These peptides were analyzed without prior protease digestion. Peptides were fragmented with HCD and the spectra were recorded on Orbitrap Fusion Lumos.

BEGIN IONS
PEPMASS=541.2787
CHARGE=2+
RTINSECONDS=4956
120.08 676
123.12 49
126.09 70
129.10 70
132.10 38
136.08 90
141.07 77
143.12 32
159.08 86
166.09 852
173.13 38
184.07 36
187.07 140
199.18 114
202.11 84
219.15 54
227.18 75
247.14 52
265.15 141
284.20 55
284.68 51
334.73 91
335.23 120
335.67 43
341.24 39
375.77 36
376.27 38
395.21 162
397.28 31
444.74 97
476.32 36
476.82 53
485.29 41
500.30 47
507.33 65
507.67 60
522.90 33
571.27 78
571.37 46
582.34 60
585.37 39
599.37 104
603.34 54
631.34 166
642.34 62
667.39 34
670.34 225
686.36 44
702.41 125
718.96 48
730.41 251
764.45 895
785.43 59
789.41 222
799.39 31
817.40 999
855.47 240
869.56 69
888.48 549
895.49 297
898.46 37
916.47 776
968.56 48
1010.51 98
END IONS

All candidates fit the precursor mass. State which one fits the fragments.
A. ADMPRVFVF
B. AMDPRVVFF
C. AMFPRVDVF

Option A. Matching b and y ions: 12 for A, 8 for B and 5 for C.

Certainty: very strong
Assignments: 120.08 is F immonium; 159.08 is a2; 166.09 is y1; 187.07 is b2; 247.14 is y2-H2O; 265.15 is y2; 335.67 is b6^2; 500.30 is PRVF internal; 571.27 is b5; 599.37 is PRVFV internal; 642.34 is a6; 667.39 is y5; 670.34 is b6; 764.45 is y6; 789.41 is a7; 799.39 is b7-H2O; 817.40 is b7; 888.48 is a8; 895.49 is y7; 898.46 is b8-H2O; 916.47 is b8; 1010.51 is y8